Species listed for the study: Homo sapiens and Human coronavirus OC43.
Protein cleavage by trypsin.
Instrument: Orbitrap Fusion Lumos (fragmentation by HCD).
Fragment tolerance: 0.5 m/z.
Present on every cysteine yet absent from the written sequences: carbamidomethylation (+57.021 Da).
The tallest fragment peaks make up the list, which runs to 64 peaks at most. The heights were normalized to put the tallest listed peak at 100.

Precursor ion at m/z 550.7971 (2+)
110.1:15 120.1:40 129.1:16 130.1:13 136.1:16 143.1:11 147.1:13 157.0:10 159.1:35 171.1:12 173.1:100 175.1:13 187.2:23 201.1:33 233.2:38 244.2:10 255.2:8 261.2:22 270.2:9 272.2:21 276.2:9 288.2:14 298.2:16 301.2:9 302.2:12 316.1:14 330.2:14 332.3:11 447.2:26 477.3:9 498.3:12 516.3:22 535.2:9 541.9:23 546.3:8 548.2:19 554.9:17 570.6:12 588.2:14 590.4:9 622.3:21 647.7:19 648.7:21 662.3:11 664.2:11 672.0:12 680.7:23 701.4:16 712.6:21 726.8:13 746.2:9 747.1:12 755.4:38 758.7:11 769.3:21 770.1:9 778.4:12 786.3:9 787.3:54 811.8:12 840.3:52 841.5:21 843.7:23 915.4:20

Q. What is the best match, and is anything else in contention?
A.
1) FLAFSGPHPK (prob. 99%)

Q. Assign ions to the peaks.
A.
y8	840.3
a2	233.2
prec-H2O(2+)	541.9
b2	261.2
y8 iso1	841.5
y6	622.3
y7	769.3
b5-H2O	548.2
y1-H2O	129.1
H immonium	110.1
y1	147.1
b3	332.3
y2	244.2
y5	535.2
y7 iso1	770.1
y9(2+)	477.3

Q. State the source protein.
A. Dual specificity protein phosphatase CDC14A (CDC14A, Q9UNH5, Homo sapiens), residues 188 to 197.

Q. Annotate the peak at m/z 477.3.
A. The signal at m/z 477.3 is annotated y9(2+): the last 9 residues (LAFSGPHPK), charge 2+.